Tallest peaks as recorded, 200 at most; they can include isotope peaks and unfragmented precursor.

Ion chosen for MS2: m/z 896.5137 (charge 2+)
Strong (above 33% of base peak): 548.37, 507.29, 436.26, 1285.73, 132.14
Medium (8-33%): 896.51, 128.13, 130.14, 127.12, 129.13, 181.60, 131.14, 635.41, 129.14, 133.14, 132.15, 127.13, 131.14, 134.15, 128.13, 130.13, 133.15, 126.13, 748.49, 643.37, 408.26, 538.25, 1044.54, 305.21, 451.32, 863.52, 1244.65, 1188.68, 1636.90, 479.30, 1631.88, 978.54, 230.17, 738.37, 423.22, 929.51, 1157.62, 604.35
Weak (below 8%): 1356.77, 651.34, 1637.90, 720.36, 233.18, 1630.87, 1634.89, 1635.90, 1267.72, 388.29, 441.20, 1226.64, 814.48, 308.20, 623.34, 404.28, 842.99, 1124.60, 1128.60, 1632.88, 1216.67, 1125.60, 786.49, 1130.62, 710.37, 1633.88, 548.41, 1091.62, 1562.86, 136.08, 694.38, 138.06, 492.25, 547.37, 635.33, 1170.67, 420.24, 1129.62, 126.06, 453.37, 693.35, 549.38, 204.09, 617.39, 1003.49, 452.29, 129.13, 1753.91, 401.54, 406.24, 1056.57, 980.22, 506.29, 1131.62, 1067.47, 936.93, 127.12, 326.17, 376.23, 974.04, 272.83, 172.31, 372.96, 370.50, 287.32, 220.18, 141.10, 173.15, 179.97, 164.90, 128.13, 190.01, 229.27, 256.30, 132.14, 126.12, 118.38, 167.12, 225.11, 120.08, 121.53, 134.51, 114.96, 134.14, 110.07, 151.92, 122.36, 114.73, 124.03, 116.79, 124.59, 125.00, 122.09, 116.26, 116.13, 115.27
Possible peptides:
- [TMTpro]-MAPPIDDLSPK[TMTpro] (prob. 0.99)
Modified residues: a TMTpro tag on the N-terminus and a TMTpro tag on K11 | Chemical formula: C68[13C]14H136N14[15N]4O23S | Monoisotopic mass: 1791.0098 Da | Precursor mass error: +1.7 ppm | Explained intensity: 81% | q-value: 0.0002 | Measured neutral mass: 1791.013 Da
Fragment annotation: 451.32 [y1], 548.37 [y2], 635.41 [y3], 748.49 [y4], 863.52 [y5], 978.54 [y6], 1091.62 [y7], 1188.68 [y8], 1285.73 [y9], 643.37 [y9^2], 1356.77 [y10], 436.26 [b1], 507.29 [b2], 604.35 [b3], 814.48 [b5], 929.51 [b6], 1044.54 [b7], 1157.62 [b8], 1244.65 [b9], 617.39 [y3-H2O], 1170.67 [y8-H2O], 1267.72 [y9-H2O], 1226.64 [b9-H2O], 408.26 [a1], 479.30 [a2], 786.49 [a5], 1129.62 [a8], 1216.67 [a9], 896.51 [precursor^2], 308.20 [internal PPI], 326.17 [internal PID], 423.22 [internal PPID], 441.20 [internal PIDD], 538.25 [internal PPIDD], 651.34 [internal PPIDDL], 305.21 [cleaved tag], 126.12 [tag reporter], 126.13 [tag reporter], 127.12 [tag reporter], 127.12 [tag reporter], 127.13 [tag reporter], 128.13 [tag reporter], 128.13 [tag reporter], 128.13 [tag reporter], 129.13 [tag reporter], 129.13 [tag reporter], 129.14 [tag reporter], 130.13 [tag reporter], 130.14 [tag reporter], 131.14 [tag reporter], 131.14 [tag reporter], 132.14 [tag reporter], 132.14 [tag reporter], 132.15 [tag reporter], 133.14 [tag reporter], 133.15 [tag reporter], 134.14 [tag reporter], 134.15 [tag reporter], 549.38 [y2 M+1]

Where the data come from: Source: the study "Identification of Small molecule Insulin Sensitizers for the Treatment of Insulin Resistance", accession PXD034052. Sample: Mus musculus. Recorded for this sample: multiplex: pooled TMTpro-16plex channels of mixed experimental conditions. Protease used: trypsin. MS instrument: Orbitrap Eclipse | fragmentation: HCD.